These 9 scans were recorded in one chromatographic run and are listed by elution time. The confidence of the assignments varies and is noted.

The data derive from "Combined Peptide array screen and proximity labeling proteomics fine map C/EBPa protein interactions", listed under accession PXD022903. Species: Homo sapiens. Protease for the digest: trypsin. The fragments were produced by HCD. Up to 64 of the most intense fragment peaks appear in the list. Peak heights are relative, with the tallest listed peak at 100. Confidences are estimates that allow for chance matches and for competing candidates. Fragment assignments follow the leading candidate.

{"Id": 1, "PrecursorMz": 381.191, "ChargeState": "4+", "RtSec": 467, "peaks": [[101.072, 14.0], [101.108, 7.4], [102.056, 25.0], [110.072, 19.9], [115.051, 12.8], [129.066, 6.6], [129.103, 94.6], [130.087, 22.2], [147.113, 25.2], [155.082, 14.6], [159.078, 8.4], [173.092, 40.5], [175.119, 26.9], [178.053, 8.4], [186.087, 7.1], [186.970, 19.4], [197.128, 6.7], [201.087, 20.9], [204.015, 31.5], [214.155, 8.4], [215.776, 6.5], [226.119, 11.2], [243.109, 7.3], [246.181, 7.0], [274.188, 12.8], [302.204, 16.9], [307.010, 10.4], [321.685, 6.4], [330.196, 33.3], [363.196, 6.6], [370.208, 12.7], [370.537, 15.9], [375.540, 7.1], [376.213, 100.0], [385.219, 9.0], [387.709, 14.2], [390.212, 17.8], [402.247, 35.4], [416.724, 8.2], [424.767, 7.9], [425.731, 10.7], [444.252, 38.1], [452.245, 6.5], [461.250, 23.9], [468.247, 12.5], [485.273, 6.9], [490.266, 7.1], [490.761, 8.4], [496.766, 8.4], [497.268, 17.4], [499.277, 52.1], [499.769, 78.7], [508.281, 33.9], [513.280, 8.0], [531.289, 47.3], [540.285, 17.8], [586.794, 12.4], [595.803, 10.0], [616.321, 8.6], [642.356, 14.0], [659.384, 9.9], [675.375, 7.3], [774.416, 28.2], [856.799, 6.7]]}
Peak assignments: 129.10 y1-H2O, 173.09 a2, 147.11 y1, 102.06 immonium E, 461.25 y9++, 130.09 y1-NH3, 201.09 b2, 110.07 immonium H, 540.29 y11++, 390.21 y7++, 642.36 y6, 101.07 immonium Q, 425.73 y8++, 595.80 y12-NH3++, 496.77 y10++, 416.72 y8-H2O++, 101.11 immonium K, 243.11 internal-GGQ, 246.18 y2, 452.25 y9-H2O++, 321.69 y6++
Peptide call: AEGGQSAAAHSAHTVK
Conf.: very high, 99%
Not ruled out: none close
Mods: none; Explained intensity: 33%; Source protein: Deubiquitinating protein VCPIP1 (VCPIP1, Q96JH7); Residues: 855-870; Residues the ladder does not order: A1-E2, G3-Q5, S11-T14
Probably mixed in: KQLDKEQVR/3 at m/z 381.89, with 175.12 y1, 274.19 y2, 402.25 y3, 485.27 b4, 531.29 y4, 659.38 y5, 774.42 y6

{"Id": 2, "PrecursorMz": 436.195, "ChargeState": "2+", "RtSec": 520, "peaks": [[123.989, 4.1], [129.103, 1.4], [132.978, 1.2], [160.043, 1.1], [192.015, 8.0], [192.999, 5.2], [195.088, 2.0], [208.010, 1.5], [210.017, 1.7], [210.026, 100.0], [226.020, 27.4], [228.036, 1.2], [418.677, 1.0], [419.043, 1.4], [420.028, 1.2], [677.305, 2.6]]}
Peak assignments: 677.31 y5, 195.09 b2
Peptide call: GHNC(+57.02)EVR
Conf.: low, 60%
Not ruled out: none close

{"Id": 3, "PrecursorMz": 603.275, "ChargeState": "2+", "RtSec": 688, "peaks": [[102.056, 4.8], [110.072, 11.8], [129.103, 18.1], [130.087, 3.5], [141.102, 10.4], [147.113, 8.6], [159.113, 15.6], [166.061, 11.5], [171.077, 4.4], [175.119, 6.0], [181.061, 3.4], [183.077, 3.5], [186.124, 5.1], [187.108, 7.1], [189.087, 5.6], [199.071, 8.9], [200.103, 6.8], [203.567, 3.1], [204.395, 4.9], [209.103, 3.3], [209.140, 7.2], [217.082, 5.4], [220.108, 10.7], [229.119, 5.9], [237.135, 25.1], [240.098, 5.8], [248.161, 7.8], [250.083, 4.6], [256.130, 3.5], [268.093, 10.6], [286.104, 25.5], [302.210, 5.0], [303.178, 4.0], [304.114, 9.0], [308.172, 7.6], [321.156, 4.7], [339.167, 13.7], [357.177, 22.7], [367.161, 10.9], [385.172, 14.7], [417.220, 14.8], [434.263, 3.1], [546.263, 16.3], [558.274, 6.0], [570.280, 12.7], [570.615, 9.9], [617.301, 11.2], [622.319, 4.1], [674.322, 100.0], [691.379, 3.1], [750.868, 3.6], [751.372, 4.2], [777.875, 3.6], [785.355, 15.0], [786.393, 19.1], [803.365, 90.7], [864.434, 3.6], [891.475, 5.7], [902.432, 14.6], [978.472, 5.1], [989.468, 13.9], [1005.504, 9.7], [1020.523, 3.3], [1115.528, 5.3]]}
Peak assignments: 674.32 y6, 803.37 y7, 286.10 b3-H2O, 357.18 internal-VEGA, 546.26 y4, 159.11 internal-SV-CO, 785.36 y7-H2O, 417.22 y3, 385.17 b4-H2O, 902.43 y8, 989.47 y9, 617.30 y5, 304.11 b3, 199.07 b2-H2O, 187.11 internal-SV, 175.12 y1, 229.12 internal-VE, 189.09 a2, 217.08 b2, 102.06 a1, 303.18 y2
Peptide call: ESSVEGAENQR
Conf.: very high, 99%
Not ruled out: none close
Mods: none; Explained intensity: 56%; Source protein: Nuclear receptor coactivator 3 (NCOA3, Q9Y6Q9); Residues: 600-610; Residues the ladder does not order: E1-S2

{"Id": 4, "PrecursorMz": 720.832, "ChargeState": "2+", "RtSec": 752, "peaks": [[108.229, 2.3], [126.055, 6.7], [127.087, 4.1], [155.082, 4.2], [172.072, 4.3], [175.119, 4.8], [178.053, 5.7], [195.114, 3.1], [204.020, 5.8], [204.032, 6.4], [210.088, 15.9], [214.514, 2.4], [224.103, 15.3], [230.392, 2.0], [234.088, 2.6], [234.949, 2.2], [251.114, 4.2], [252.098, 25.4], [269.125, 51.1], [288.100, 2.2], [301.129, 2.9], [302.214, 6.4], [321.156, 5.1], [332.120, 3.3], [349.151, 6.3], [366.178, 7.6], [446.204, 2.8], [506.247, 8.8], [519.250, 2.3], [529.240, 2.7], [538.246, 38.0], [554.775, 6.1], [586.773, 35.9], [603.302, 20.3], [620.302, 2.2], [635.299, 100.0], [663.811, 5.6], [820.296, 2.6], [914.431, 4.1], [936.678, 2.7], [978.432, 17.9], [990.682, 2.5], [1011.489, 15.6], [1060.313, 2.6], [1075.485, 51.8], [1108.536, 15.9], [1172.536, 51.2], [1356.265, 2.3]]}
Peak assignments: 635.30 y11++, 1075.49 y9, 1172.54 y10, 269.13 b3, 538.25 y9++, 586.77 y10++, 252.10 b3-NH3, 603.30 y11-CH4SO++, 978.43 y8, 1108.54 y10-CH4SO, 1011.49 y9-CH4SO, 506.25 y9-CH4SO++, 366.18 b4, 349.15 b4-NH3, 554.78 y10-CH4SO++, 663.81 y12++, 175.12 y1, 172.07 b2, 155.08 internal-GP, 251.11 b3-H2O, 914.43 y8-CH4SO, 127.09 internal-GP-CO, 195.11 internal-PP, 446.20 b5-NH3, 529.24 y9-H2O++, 519.25 y4, 620.30 y5
Peptide call: NGPPPPNM(+15.99)TTNER
Conf.: very high, 99%
Not ruled out: none close
Mods: oxidation on M8; Explained intensity: 83%; Source protein: Friend leukemia integration 1 transcription factor (FLI1, Q01543); Residues: 110-122; Residues the ladder does not order: P6-M8, T10-E12

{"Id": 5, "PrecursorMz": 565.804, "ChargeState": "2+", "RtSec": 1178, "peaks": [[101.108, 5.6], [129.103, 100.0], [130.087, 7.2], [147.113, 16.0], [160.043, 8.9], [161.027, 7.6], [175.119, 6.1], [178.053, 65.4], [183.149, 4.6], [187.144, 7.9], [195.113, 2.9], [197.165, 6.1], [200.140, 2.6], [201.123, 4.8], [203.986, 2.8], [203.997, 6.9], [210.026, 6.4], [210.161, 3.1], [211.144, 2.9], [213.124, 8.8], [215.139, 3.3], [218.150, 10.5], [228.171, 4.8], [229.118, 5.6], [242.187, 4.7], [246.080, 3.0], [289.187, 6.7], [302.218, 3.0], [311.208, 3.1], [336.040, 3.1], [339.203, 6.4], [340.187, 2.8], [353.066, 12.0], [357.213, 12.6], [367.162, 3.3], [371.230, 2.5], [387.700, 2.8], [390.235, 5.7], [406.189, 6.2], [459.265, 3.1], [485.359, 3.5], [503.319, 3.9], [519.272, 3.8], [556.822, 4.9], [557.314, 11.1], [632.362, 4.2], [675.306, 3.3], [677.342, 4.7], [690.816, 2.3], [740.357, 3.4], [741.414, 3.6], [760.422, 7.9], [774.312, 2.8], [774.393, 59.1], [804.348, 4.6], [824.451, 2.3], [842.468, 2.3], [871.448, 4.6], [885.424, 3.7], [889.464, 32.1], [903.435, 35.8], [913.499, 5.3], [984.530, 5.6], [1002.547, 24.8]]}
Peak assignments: 774.39 y7, 903.44 y8, 357.21 b3, 339.20 b3-H2O, 406.19 y3, 175.12 y1, 101.11 a1, 228.17 b2, 677.34 y6, 519.27 y4, 885.42 y8-H2O, 210.16 b2-H2O, 211.14 b2-NH3, 387.70 y7++, 340.19 b3-NH3
Peptide call: KVEPSALAC(+57.02)R
Conf.: very high, 99%
Not ruled out: none close
Mods: carbamidomethylation on C9; Explained intensity: 26%; Source protein: Lysine-specific demethylase 3A (KDM3A, Q9Y4C1); Residues: 471-480; Residues the ladder does not order: K1-V2, S5-A6, A8-C9
Probably mixed in: KIEQELTAAK/2 at m/z 565.83, with 147.11 y1, 218.15 y2, 242.19 b2, 289.19 y3, 371.23 b3, 390.24 y4, 503.32 y5, 632.36 y6, 741.41 b6, 760.42 y7, 842.47 b7, 889.46 y8, 913.50 b8, 1002.55 y9

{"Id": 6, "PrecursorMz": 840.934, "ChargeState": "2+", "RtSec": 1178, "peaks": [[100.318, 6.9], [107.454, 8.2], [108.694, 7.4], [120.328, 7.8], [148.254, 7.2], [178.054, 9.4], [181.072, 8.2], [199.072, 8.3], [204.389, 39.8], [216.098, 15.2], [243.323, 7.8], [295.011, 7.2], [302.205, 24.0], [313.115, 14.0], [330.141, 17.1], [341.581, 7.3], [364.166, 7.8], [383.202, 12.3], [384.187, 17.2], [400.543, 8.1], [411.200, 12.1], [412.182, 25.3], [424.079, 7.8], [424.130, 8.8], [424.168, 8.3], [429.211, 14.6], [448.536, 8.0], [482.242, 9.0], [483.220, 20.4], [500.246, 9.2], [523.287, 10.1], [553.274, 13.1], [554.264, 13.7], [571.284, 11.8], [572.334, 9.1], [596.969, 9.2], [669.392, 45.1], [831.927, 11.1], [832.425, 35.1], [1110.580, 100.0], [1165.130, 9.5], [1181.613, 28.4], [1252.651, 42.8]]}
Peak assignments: 1110.58 y11, 669.39 y6, 1252.65 y13, 832.43 precursor-NH3++, 1181.61 y12, 412.18 b4-NH3, 483.22 b5-NH3, 330.14 b3, 216.10 b2, 429.21 b4, 313.12 b3-NH3, 553.27 b6-H2O, 411.20 b4-H2O, 571.28 b6, 831.93 precursor-H2O++, 523.29 internal-PPAEK, 500.25 b5, 199.07 b2-NH3
Peptide call: QSNVAAPGDATPPAEKK
Conf.: high, 90%
Not ruled out: none close
Mods: none; Explained intensity: 62%; Source protein: Serine/threonine-protein phosphatase 1 regulatory subunit 10 (PPP1R10, Q96QC0); Residues: 246-262; Residues the ladder does not order: Q1-S2, P7-T11, P12-K17

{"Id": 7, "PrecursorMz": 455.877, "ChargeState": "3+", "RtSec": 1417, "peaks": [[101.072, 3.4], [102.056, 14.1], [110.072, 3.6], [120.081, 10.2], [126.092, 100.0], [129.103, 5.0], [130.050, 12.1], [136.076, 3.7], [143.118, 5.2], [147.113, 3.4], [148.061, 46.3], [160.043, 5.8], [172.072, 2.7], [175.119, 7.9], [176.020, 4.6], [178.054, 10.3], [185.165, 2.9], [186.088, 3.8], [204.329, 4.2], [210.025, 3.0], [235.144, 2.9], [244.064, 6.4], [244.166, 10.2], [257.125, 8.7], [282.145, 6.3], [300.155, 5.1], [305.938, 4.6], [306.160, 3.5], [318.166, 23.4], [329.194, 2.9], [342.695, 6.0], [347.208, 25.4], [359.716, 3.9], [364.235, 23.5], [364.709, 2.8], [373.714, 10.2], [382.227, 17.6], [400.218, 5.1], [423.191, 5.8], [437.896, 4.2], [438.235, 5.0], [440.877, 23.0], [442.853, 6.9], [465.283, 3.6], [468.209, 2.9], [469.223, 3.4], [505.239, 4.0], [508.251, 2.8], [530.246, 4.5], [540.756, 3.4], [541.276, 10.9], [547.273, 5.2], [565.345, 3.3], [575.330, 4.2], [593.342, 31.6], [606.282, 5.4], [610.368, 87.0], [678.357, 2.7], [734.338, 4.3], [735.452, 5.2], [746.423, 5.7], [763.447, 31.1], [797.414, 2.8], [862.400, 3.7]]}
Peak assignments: 120.08 immonium F, 175.12 y1, 423.19 y6-NH3++, 606.28 y4, 734.34 y5, 505.24 y7++, 862.40 y6, 136.08 immonium Y, 110.07 immonium H, 306.16 y2, 469.22 y3, 540.76 y8++, 101.07 immonium Q, 172.07 b2
Peptide call: NGNAFQQHYMR
Conf.: high, 90%
Not ruled out: none close
Mods: none; Explained intensity: 9%; Source protein: Pogo transposable element with ZNF domain (POGZ, Q7Z3K3); Residues: 630-640; Residues the ladder does not order: N1-G2

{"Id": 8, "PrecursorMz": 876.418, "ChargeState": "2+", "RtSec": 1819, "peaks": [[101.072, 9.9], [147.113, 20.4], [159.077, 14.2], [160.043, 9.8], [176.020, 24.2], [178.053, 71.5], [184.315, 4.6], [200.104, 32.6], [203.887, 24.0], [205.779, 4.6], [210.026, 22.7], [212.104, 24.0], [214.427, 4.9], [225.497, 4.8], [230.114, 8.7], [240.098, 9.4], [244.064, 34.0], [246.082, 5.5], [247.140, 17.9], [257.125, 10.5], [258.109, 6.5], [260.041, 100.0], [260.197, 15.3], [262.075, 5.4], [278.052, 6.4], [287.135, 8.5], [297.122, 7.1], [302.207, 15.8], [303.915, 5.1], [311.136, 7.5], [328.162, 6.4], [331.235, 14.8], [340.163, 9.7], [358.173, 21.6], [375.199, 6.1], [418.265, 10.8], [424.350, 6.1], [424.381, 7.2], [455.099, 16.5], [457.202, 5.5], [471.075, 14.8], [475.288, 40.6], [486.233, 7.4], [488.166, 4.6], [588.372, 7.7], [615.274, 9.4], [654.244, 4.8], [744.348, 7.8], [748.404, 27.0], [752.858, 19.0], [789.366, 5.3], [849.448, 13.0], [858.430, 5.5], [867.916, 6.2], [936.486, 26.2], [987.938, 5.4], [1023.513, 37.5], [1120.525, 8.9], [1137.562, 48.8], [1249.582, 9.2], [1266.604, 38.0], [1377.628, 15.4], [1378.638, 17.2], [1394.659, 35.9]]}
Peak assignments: 1137.56 y11, 475.29 y5, 1266.60 y12, 1023.51 y10, 1394.66 y13, 200.10 internal-AQ, 748.40 y7, 936.49 y9, 212.10 b3-H2O, 358.17 b4, 147.11 y1, 752.86 y14-H2O++, 1378.64 y13-NH3 iso1, 1377.63 y13-NH3, 260.20 y2, 331.24 y3, 159.08 b2, 849.45 y8, 418.27 y4, 257.13 internal-QQ, 101.07 immonium Q, 340.16 b4-H2O, 240.10 internal-QE-H2O, 615.27 b6, 1249.58 y12-NH3, 1120.53 y11-NH3, 230.11 b3, 287.14 internal-SAQ, 588.37 y6, 486.23 b5, 258.11 internal-QE, 328.16 internal-AQQ, 457.20 internal-AQQE
Peptide call: ASAQQENSSTC(+57.02)IGSAIK
Conf.: very high, 99%
Not ruled out: none close
Mods: carbamidomethylation on C11; Explained intensity: 56%; Source protein: CDKN2A-interacting protein (CDKN2AIP, Q9NXV6); Residues: 168-184; Residues the ladder does not order: A1-S2

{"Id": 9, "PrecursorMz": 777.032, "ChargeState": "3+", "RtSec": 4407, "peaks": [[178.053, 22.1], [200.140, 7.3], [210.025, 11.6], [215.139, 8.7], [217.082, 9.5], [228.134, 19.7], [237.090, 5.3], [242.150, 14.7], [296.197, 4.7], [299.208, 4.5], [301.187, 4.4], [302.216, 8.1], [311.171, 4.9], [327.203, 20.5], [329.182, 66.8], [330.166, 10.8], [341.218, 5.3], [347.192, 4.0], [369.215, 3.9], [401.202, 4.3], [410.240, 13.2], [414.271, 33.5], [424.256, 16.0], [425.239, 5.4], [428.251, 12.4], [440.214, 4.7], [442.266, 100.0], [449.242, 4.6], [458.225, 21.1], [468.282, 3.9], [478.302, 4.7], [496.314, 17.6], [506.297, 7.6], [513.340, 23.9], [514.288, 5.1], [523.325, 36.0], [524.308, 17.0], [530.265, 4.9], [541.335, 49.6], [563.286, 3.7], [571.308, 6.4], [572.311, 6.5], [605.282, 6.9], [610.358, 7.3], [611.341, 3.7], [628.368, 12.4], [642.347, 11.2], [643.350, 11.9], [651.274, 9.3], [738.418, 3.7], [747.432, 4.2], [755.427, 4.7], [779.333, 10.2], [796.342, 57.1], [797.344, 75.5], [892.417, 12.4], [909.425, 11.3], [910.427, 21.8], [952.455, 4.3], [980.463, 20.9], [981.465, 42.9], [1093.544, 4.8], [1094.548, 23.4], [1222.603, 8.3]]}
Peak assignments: 892.42 y7, 779.33 y6, 651.27 y5, 605.28 b11++, 952.46 b8
Peptide call: SM(+15.99)PHQEILAADEVLQESEMR
Conf.: high, 90%
Not ruled out: none close
Mods: oxidation on M2; Explained intensity: 4%; Source protein: Zinc finger protein 148 (ZNF148, Q9UQR1); Residues: 51-70; Residues the ladder does not order: S1-L8, A9-D11, E12-V13, E16-R20
Probably mixed in: TDIQIALPSGC(+57.02)YGR/2 at m/z 775.89, with 217.08 b2, 330.17 b3, 458.23 b4, 571.31 b5, 642.35 b6, 755.43 b7, 796.34 y7, 909.43 y8, 980.46 y9, 1093.54 y10